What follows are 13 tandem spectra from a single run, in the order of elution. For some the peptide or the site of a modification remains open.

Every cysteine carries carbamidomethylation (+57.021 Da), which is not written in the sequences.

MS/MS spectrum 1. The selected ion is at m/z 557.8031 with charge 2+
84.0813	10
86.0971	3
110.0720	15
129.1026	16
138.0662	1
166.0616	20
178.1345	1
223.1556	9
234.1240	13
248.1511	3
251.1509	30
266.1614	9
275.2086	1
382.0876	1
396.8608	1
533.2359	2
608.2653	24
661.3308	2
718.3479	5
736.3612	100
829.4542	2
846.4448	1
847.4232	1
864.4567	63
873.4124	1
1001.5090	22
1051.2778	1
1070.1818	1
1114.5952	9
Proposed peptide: IHKPVNAEGK with a sodium ion in place of a proton (+21.982 Da); the site is not settled - 40%
Assignments:
m/z 736.3612: y7
m/z 864.4567: y8
m/z 1001.5090: y9
m/z 251.1509: b2
m/z 129.1026: y1-H2O
m/z 718.3479: y7-H2O
m/z 846.4448: y8-H2O
m/z 847.4232: y8-NH3
m/z 223.1556: a2
m/z 1114.5952: prec
m/z 266.1614: int HK
m/z 533.2359: int PVNAE(+21.98)
m/z 84.0813: immonium K-NH3
m/z 86.0971: immonium L/I
m/z 110.0720: immonium H

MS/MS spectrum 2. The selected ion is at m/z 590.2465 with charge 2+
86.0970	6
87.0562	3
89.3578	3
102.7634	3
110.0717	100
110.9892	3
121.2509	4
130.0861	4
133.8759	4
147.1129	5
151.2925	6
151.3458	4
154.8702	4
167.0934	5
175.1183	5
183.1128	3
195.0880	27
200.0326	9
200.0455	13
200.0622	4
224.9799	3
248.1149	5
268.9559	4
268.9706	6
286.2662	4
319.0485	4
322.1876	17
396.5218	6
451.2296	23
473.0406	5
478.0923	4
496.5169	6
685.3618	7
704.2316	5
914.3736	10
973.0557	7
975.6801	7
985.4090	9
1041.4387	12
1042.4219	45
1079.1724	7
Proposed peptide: HGATSCN(+0.98)EFR - 98%
Elemental formula: C47H70N16O18S
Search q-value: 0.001
Stretches of unproven order: T4-N7
Assignments:
m/z 175.1183: y1
m/z 322.1876: y2
m/z 451.2296: y3
m/z 914.3736: y7
m/z 985.4090: y8
m/z 1042.4219: y9
m/z 195.0880: b2
m/z 248.1149: b3-H2O
m/z 167.0934: a2
m/z 110.0717: immonium H

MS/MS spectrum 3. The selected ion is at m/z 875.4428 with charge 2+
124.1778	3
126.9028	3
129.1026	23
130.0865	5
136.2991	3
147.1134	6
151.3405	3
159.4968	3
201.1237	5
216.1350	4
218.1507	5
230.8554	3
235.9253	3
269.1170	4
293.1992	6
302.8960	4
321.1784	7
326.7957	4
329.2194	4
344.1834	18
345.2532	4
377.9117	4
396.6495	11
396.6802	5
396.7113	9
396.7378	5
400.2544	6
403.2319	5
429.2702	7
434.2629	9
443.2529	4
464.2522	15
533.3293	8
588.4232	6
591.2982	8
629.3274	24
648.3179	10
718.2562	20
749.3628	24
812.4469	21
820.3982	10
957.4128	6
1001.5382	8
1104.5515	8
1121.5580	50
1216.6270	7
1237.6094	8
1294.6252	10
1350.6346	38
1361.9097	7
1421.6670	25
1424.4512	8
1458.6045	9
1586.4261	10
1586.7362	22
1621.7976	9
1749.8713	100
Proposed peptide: KSIAGGN(+0.98)STLATGGMNAAK - 98%
Elemental formula: C71H124N22O27S
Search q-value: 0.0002
Stretches of unproven order: G5-N7, S8-L10, N16-A17
Assignments:
m/z 147.1134: y1
m/z 218.1507: y2
m/z 403.2319: y4
m/z 591.2982: y6
m/z 648.3179: y7
m/z 749.3628: y8
m/z 820.3982: y9
m/z 1121.5580: y12
m/z 1350.6346: y15
m/z 1421.6670: y16
m/z 1621.7976: y18
m/z 216.1350: b2
m/z 329.2194: b3
m/z 400.2544: b4
m/z 629.3274: b7
m/z 1001.5382: b11
m/z 1216.6270: b14
m/z 129.1026: y1-H2O
m/z 130.0865: y1-NH3
m/z 201.1237: y2-NH3
m/z 1104.5515: y12-NH3
m/z 1586.7362: b18-NH3

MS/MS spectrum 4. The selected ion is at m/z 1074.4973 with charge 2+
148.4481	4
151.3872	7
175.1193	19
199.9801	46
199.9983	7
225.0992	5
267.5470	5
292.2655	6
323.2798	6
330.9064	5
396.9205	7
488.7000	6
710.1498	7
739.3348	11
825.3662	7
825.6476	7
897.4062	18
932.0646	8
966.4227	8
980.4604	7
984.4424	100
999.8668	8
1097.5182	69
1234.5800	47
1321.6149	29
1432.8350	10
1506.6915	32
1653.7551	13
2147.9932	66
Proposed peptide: TSGFTFGQSHLSGTGSAYADR picked at isotope +1 - 90%
Elemental formula: C92H135N27O33
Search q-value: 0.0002
Stretches of unproven order: T1-T5, G7-Q8, G13-T14, G15-D20
Assignments:
m/z 175.1193: y1
m/z 739.3348: y7
m/z 897.4062: y9
m/z 984.4424: y10
m/z 1097.5182: y11
m/z 1234.5800: y12
m/z 1321.6149: y13
m/z 1506.6915: y15
m/z 1653.7551: y16
m/z 966.4227: y10-H2O
m/z 225.0992: int SH

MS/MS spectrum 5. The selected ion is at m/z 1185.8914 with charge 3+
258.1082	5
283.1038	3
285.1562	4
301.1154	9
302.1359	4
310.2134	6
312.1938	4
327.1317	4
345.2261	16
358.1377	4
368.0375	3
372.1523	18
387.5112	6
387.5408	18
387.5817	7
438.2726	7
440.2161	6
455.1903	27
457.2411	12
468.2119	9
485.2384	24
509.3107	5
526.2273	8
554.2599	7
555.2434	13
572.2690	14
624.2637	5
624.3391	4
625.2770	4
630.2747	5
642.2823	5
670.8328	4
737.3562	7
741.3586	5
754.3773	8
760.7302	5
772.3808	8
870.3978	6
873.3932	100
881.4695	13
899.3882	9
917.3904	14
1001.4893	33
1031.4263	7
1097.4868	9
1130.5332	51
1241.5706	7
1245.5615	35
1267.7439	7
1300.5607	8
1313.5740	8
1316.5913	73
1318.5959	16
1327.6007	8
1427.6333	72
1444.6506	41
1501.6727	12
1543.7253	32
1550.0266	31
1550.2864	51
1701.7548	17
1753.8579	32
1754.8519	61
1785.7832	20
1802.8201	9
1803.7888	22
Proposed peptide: AEGNLSSLNGN(+0.98)GKEEAETPLVQADEKPQNDASEI - 45% / AEGNLSSLN(+0.98)GNGKEEAETPLVQADEKPQNDASEI - 35%
The site of the modification is ambiguous.
Assignments, taking the likeliest candidate:
m/z 873.3932: y8
m/z 1001.4893: y9
m/z 1130.5332: y10
m/z 1245.5615: y11
m/z 1316.5913: y12
m/z 1444.6506: y13
m/z 1543.7253: y14
m/z 1753.8579: y16
m/z 258.1082: b3
m/z 372.1523: b4
m/z 485.2384: b5
m/z 572.2690: b6
m/z 772.3808: b8
m/z 1501.6727: b15
m/z 1701.7548: b17
m/z 1802.8201: b18
m/z 630.2747: y6-H2O
m/z 1427.6333: y13-NH3
m/z 468.2119: b5-NH3
m/z 554.2599: b6-H2O
m/z 555.2434: b6-NH3
m/z 754.3773: b8-H2O
m/z 1097.4868: b12-H2O
m/z 1785.7832: b18-NH3
m/z 457.2411: a5
m/z 283.1038: int EGN-H2O
m/z 285.1562: int GNL
m/z 301.1154: int EGN
m/z 302.1359: int AET
m/z 310.2134: int PLV
m/z 312.1938: int TPL
m/z 358.1377: int QND
m/z 438.2726: int PLVQ
m/z 455.1903: int PQND
m/z 509.3107: int PLVQA
m/z 526.2273: int PQNDA
m/z 624.3391: int PLVQAD
m/z 1754.8519: y16 iso1

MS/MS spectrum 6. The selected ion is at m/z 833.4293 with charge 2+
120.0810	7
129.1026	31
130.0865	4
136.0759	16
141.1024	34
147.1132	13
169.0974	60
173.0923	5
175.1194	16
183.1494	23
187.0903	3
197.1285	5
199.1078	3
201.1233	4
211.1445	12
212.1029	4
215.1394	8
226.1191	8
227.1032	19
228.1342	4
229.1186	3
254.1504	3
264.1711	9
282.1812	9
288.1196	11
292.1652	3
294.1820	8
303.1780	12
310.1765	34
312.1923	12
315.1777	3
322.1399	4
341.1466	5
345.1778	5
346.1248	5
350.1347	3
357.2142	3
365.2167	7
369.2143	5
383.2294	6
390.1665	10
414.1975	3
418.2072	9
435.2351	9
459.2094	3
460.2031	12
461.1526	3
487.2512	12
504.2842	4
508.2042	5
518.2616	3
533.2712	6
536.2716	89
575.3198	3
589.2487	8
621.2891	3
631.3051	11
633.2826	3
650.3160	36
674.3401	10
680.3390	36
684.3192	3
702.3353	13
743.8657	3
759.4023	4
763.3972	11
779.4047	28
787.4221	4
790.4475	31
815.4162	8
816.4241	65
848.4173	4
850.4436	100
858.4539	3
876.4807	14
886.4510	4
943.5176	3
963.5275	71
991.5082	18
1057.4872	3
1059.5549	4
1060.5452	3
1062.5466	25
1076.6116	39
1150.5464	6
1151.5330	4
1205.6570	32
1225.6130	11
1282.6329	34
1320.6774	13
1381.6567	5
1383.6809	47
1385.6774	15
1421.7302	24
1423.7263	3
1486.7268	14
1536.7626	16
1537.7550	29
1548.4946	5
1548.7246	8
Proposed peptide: KDTDELIAVFTEGAR picked at isotope +1 - 99%
Elemental formula: C72H117N19O26
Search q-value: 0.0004
Stretches of unproven order: T11-E12, G13-A14
Assignments:
m/z 175.1194: y1
m/z 303.1780: y3
m/z 533.2712: y5
m/z 680.3390: y6
m/z 779.4047: y7
m/z 850.4436: y8
m/z 963.5275: y9
m/z 1076.6116: y10
m/z 1205.6570: y11
m/z 1320.6774: y12
m/z 1421.7302: y13
m/z 1536.7626: y14
m/z 345.1778: b3
m/z 460.2031: b4
m/z 589.2487: b5
m/z 702.3353: b6
m/z 815.4162: b7
m/z 886.4510: b8
m/z 226.1191: b2-H2O
m/z 227.1032: b2-NH3
m/z 684.3192: b6-H2O
m/z 674.3401: a6
m/z 787.4221: a7
m/z 858.4539: a8
m/z 288.1196: int TEG
m/z 346.1248: int TDE
m/z 459.2094: int TDEL
m/z 461.1526: int DTDE
m/z 120.0810: immonium F
m/z 816.4241: b7 iso1
m/z 1537.7550: y14 iso1

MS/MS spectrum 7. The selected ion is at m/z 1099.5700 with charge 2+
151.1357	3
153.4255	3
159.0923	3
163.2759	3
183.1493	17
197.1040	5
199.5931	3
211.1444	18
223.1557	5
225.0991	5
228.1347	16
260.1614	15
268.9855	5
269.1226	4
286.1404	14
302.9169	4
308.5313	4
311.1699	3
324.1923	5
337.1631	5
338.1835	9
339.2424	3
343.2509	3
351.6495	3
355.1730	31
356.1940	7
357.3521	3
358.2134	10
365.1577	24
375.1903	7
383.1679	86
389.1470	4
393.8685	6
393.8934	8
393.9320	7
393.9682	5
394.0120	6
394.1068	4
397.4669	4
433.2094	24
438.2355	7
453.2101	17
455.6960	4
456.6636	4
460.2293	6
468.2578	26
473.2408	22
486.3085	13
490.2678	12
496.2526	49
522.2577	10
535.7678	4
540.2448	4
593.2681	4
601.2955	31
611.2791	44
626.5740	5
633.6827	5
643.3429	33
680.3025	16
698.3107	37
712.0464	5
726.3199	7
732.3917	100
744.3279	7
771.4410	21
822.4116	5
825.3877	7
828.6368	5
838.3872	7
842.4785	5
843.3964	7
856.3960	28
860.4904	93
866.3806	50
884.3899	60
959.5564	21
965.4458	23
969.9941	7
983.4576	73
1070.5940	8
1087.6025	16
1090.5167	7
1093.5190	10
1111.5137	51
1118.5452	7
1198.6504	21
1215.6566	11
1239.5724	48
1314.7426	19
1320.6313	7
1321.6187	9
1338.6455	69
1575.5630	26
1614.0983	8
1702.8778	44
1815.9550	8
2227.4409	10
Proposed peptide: SASHIDSWVQQVKPIFDK(+42.01)A - 90%
Elemental formula: C100H152N26O30
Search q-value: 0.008
Stretches of unproven order: S1-H4, P14-I15, K18-A19
Assignments:
m/z 260.1614: y2
m/z 375.1903: y3
m/z 522.2577: y4
m/z 732.3917: y6
m/z 860.4904: y7
m/z 959.5564: y8
m/z 1087.6025: y9
m/z 1314.7426: y11
m/z 1702.8778: y14
m/z 1815.9550: y15
m/z 383.1679: b4
m/z 496.2526: b5
m/z 611.2791: b6
m/z 698.3107: b7
m/z 884.3899: b8
m/z 983.4576: b9
m/z 1111.5137: b10
m/z 1239.5724: b11
m/z 1338.6455: b12
m/z 969.9941: b17^2+
m/z 842.4785: y7-H2O
m/z 1070.5940: y9-NH3
m/z 1198.6504: y10-NH3
m/z 365.1577: b4-H2O
m/z 593.2681: b6-H2O
m/z 680.3025: b7-H2O
m/z 866.3806: b8-H2O
m/z 965.4458: b9-H2O
m/z 1093.5190: b10-H2O
m/z 1320.6313: b12-H2O
m/z 1321.6187: b12-NH3
m/z 355.1730: a4
m/z 468.2578: a5
m/z 856.3960: a8
m/z 183.1493: int PI-CO
m/z 197.1040: int SH-CO
m/z 211.1444: int PI
m/z 225.0991: int SH
m/z 228.1347: int VQ
m/z 286.1404: int DK(+42.01)
m/z 338.1835: int SHI
m/z 356.1940: int VQQ
m/z 358.2134: int PIF
m/z 389.1470: int DSW
m/z 433.2094: int FDK(+42.01)
m/z 453.2101: int SHID
m/z 473.2408: int PIFD
m/z 486.3085: int KPIF
m/z 643.3429: int PIFDK(+42.01)
m/z 159.0923: immonium W

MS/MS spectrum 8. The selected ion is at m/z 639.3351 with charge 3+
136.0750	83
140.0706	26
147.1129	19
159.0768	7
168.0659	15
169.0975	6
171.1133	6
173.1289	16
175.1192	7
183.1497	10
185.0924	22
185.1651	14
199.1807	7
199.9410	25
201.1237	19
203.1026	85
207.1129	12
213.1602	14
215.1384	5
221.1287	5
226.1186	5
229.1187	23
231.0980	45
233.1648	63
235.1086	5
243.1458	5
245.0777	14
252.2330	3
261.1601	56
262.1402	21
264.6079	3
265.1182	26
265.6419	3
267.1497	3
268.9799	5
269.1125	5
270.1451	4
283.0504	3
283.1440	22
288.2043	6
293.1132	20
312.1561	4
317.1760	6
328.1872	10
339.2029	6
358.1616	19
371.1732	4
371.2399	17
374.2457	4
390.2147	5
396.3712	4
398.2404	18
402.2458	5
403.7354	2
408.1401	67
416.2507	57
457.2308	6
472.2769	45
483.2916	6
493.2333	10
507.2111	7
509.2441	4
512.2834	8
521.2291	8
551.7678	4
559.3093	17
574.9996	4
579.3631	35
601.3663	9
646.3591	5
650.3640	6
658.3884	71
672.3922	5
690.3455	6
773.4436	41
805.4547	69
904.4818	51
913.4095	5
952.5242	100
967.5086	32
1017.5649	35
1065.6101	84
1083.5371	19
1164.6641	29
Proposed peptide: TEYEDIVLFFGGKPTAK picked at isotope +1 - 99%
Elemental formula: C90H135N19O27
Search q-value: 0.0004
Stretches of unproven order: T1-E2, Y3-V7, G12-K13, P14-A16
Assignments:
m/z 147.1129: y1
m/z 416.2507: y4
m/z 601.3663: y6
m/z 658.3884: y7
m/z 805.4547: y8
m/z 952.5242: y9
m/z 1065.6101: y10
m/z 231.0980: b2
m/z 201.1237: y2-NH3
m/z 398.2404: y4-H2O
m/z 203.1026: a2
m/z 185.1651: int IV-CO
m/z 213.1602: int IV
m/z 229.1187: int DI
m/z 233.1648: int LF-CO
m/z 243.1458: int GGK
m/z 245.0777: int ED
m/z 261.1601: int LF
m/z 265.1182: int EY-CO
m/z 270.1451: int PTA
m/z 293.1132: int EY
m/z 328.1872: int DIV
m/z 358.1616: int EDI
m/z 390.2147: int FGGK
m/z 408.1401: int YED
m/z 457.2308: int EDIV
m/z 136.0750: immonium Y

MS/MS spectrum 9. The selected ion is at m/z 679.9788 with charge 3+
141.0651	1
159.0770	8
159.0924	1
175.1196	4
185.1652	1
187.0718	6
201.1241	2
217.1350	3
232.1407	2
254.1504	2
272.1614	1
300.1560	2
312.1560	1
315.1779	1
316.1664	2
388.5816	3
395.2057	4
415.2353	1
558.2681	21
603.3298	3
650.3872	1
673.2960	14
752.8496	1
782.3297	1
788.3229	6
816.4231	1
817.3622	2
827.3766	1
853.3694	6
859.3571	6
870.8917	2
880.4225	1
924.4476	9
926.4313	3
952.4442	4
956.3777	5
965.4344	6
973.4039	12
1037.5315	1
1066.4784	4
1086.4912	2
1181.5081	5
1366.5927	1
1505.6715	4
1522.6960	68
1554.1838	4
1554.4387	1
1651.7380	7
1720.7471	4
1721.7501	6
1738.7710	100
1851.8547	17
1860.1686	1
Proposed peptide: DAISEPFAVINADDYYGR, carrying a sodium ion in place of a proton (+21.982 Da) at an undetermined site - 90%
Assignments:
m/z 175.1196: y1
m/z 232.1407: y2
m/z 395.2057: y3
m/z 558.2681: y4
m/z 673.2960: y5
m/z 788.3229: y6
m/z 859.3571: y7
m/z 973.4039: y8
m/z 1086.4912: y9
m/z 1651.7380: y14
m/z 1738.7710: y15
m/z 1851.8547: y16
m/z 926.4313: y16^2+
m/z 187.0718: b2
m/z 300.1560: b3
m/z 782.3297: b7
m/z 853.3694: b8
m/z 952.4442: b9
m/z 956.3777: y8-NH3
m/z 817.3622: y14-H2O^2+
m/z 1720.7471: y15-H2O
m/z 1721.7501: y15-NH3
m/z 159.0770: a2
m/z 272.1614: a3
m/z 924.4476: a9
m/z 201.1241: int IS
m/z 316.1664: int PFA
m/z 415.2353: int PFAV

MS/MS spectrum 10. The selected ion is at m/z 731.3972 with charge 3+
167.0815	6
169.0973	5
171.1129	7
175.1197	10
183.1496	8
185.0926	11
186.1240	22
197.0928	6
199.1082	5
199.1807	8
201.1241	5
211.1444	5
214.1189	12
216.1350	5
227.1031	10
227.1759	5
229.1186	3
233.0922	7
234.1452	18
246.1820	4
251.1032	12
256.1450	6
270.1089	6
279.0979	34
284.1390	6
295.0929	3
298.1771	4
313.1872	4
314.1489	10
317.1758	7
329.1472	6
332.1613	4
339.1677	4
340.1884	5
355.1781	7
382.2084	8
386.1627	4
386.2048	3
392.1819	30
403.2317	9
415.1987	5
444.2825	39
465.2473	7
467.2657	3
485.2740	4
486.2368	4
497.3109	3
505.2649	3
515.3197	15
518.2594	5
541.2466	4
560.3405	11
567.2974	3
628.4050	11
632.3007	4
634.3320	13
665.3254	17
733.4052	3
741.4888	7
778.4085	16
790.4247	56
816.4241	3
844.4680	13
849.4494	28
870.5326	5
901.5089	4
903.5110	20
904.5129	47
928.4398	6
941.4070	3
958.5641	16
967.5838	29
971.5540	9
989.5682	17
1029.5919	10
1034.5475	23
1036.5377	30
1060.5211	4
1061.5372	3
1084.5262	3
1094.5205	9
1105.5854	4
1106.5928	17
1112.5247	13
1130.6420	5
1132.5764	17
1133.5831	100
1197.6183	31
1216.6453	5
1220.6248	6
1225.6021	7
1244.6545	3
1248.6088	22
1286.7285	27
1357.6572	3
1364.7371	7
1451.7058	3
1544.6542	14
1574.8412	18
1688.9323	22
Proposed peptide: unassigned

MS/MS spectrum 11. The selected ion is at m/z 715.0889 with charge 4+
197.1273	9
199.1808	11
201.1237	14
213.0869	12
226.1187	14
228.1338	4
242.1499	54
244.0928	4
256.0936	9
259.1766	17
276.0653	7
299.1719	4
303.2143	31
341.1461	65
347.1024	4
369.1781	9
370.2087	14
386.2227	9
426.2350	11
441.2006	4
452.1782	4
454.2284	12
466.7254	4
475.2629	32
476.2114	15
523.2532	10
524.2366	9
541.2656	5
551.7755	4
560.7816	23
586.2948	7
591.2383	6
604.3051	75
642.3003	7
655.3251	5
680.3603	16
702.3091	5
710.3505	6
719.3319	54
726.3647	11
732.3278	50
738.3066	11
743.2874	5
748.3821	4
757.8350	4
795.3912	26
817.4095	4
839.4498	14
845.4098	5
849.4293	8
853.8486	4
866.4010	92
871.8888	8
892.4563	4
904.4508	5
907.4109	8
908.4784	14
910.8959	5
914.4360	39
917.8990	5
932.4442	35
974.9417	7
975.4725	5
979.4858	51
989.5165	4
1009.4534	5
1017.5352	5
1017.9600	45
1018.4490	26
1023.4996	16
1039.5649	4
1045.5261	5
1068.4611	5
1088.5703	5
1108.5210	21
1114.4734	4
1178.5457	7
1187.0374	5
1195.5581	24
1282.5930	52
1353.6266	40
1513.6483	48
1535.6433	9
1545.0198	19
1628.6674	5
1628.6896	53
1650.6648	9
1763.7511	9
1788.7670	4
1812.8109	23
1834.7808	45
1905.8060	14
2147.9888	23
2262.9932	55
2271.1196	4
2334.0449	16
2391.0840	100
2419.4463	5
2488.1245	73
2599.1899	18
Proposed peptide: AGLQPGADISIALDCASSELFDEGDRK with a sodium ion in place of a proton (+21.982 Da) (unlocalised) - 90%
Assignments:
m/z 303.2143: y2
m/z 475.2629: y4
m/z 604.3051: y5
m/z 719.3319: y6
m/z 866.4010: y7
m/z 979.4858: y8
m/z 1108.5210: y9
m/z 1195.5581: y10
m/z 1282.5930: y11
m/z 1353.6266: y12
m/z 1513.6483: y13
m/z 1650.6648: y14
m/z 1763.7511: y15
m/z 1834.7808: y16
m/z 917.8990: y16^2+
m/z 1017.9600: y18^2+
m/z 2147.9888: y19
m/z 2334.0449: y21
m/z 2391.0840: y22
m/z 2488.1245: y23
m/z 242.1499: b3
m/z 370.2087: b4
m/z 710.3505: b8
m/z 586.2948: y5-H2O
m/z 702.3091: y6-NH3
m/z 1187.0374: y22-H2O^2+
m/z 892.4563: b10-H2O
m/z 201.1237: int IS
m/z 226.1187: int QP
m/z 244.0928: int GAD
m/z 299.1719: int GLQ
m/z 341.1461: int PGAD
m/z 454.2284: int PGADI
m/z 541.2656: int PGADIS

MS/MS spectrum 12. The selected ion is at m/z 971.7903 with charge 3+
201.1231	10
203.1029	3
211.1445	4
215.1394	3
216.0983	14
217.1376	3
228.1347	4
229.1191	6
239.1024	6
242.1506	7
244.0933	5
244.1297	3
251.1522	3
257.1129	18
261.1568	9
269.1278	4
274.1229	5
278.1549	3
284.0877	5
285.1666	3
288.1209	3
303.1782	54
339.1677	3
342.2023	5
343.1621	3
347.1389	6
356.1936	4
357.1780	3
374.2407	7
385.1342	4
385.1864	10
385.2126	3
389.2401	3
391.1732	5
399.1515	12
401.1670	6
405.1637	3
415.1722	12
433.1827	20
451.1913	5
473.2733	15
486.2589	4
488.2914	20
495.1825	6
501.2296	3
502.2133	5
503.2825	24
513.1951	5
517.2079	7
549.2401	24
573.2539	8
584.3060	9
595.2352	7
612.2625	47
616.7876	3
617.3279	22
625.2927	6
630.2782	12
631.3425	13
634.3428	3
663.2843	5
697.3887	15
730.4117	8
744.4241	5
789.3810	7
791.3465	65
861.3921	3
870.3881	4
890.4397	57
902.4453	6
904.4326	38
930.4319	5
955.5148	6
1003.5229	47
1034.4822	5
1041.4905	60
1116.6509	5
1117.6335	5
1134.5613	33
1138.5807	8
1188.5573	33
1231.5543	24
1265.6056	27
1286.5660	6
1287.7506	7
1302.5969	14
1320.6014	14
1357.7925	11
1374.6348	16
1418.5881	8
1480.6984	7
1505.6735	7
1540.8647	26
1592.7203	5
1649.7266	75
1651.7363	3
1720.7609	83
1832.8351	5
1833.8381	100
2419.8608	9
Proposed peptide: VGEDTASLNFNTAISQMMICINELNK - 90%
Elemental formula: C122H201N33O43S3
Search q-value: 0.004
Stretches of unproven order: V1-D4, S7-F10, N11-A13, S15-Q16, N25-K26
Assignments:
m/z 261.1568: y2
m/z 374.2407: y3
m/z 503.2825: y4
m/z 617.3279: y5
m/z 730.4117: y6
m/z 890.4397: y7
m/z 1003.5229: y8
m/z 1134.5613: y9
m/z 1265.6056: y10
m/z 1480.6984: y12
m/z 401.1670: b4
m/z 502.2133: b5
m/z 573.2539: b6
m/z 1034.4822: b10
m/z 1320.6014: b13
m/z 244.1297: y2-NH3
m/z 486.2589: y4-NH3
m/z 870.3881: b9-NH3
m/z 1231.5543: b12-H2O
m/z 1302.5969: b13-H2O
m/z 288.1209: int DTA
m/z 339.1677: int INE-H2O
m/z 347.1389: int SQM
m/z 357.1780: int INE
m/z 405.1637: int MIC
m/z 517.2079: int CINE

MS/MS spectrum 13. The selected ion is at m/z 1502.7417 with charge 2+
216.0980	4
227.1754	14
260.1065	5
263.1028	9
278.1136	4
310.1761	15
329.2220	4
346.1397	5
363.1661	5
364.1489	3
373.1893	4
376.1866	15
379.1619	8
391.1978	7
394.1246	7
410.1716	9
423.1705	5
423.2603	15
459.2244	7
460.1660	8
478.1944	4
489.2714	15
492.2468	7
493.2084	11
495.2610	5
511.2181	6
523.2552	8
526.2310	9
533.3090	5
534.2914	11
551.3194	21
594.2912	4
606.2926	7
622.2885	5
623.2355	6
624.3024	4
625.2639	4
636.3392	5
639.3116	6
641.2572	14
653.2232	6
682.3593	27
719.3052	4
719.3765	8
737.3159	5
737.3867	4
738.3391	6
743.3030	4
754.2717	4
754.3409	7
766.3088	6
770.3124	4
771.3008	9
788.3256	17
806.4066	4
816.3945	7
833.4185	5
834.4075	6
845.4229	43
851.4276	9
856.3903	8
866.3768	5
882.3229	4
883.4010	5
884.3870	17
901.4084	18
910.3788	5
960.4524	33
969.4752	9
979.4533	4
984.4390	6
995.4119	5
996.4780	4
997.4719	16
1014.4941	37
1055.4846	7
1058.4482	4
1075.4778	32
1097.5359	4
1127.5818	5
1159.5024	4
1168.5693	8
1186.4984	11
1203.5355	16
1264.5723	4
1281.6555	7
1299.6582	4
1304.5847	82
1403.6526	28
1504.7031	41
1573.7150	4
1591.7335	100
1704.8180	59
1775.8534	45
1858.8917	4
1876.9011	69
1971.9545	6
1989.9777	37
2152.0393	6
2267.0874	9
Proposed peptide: not identified

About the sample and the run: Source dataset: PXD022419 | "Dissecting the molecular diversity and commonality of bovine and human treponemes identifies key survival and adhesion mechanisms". Experimental condition: organism: Treponema phagedenis; material: cell pellet. The digesting enzyme was trypsin. Spectra from Q Exactive.